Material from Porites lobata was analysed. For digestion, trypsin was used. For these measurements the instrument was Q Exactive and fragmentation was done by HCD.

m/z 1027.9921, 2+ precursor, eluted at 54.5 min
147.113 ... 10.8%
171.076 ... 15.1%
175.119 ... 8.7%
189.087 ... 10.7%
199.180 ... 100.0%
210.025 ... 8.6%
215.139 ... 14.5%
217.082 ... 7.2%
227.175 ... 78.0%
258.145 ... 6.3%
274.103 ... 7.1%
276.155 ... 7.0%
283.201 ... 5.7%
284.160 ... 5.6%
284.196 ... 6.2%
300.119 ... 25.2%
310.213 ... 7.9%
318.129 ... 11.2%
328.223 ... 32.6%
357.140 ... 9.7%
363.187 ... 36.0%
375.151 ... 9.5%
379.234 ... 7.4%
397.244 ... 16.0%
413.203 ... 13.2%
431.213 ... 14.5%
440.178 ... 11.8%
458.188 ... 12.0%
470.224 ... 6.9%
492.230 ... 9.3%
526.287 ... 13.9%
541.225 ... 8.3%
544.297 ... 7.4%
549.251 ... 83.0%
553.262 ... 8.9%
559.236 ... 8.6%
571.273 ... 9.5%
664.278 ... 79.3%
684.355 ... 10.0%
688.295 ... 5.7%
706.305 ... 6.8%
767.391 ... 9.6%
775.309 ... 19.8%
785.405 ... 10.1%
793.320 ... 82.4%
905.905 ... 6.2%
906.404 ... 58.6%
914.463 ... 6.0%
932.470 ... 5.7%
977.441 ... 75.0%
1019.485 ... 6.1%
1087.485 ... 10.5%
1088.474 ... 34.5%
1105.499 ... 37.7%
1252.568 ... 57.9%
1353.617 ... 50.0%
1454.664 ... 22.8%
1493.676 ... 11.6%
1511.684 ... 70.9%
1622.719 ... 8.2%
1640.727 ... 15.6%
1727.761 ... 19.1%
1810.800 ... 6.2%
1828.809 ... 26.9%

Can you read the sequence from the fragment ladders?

The precursor m/z of 1027.9921 at charge 2+ translates to a neutral mass of 2053.970 Da.

y series, read from the C-terminus, beginning at water plus a proton (19.018):
y1 147.113: +128.095 = K
y2 276.155: +129.042 = E
y3 363.187: +87.032 = S
y4 492.230: +129.043 = E
y5 549.251: +57.021 = G
y6 664.278: +115.027 = tentatively D
y7 793.320: +129.042 = E
y8 906.404: +113.084 = L/I
y9 977.441: +71.037 = A
y10 1105.499: +128.058 = Q
y11 1252.568: +147.069 = F
y12 1353.617: +101.049 = T
y13 1454.664: +101.047 = T
y14 1511.684: +57.020 = G
y15 1640.727: +129.043 = E
y16 1727.761: +87.034 = S
y17 1828.809: +101.048 = T
Delta mass, final y ion to intact peptide (MH+): 226.17 = tentatively L/I + L/I

In the b series, reading runs from the N-terminus and begins at a proton (1.007):
b2 227.175: +226.168 = tentatively L/I + L/I
b3 328.223: +101.048 = T
b5 544.297: +216.074 = possibly D + T, or E + S

The steps fix (226.168 Da)TSEGTTFQALE(115.027 Da)GESEK, where a mass stands for residues that they leave open. Leu and Ile weigh the same, so both are written L.

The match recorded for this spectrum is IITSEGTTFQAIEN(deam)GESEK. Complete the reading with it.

II weighs 226.168, for the gap of 226.168.
N(deam) weighs 115.027, for the gap of 115.027.
The whole peptide comes to 2053.969 Da, against 2053.970 measured.

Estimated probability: 0.99
Marked peaks: {"199.180": "a2", "549.251": "y5", "793.320": "y7", "664.278": "y6", "227.175": "b2", "977.441": "y9", "1511.684": "y14", "906.404": "y8", "1252.568": "y11", "1353.617": "y12", "1105.499": "y10", "363.187": "y3", "1088.474": "y10-NH3", "328.223": "b3", "1828.809": "y17", "300.119": "internal TSE-H2O", "1454.664": "y13", "775.309": "y7-H2O", "1727.761": "y16", "397.244": "b4-H2O", "1640.727": "y15", "171.076": "internal TS-H2O", "215.139": "internal IT", "431.213": "internal ITSE", "526.287": "b5-H2O", "1493.676": "y14-H2O", "318.129": "internal TSE", "147.113": "y1", "189.087": "internal TS", "1087.485": "y10-H2O", "785.405": "b8-H2O", "684.355": "b7-H2O", "375.151": "internal TSEG", "492.230": "y4", "1622.719": "y15-H2O", "310.213": "b3-H2O", "544.297": "b5", "217.082": "internal SE", "274.103": "internal SEG", "276.155": "y2", "258.145": "y2-H2O", "1810.800": "y17-H2O", "905.905": "y17-H2O^2+", "1019.485": "precursor-NH3^2+", "932.470": "b9-H2O"}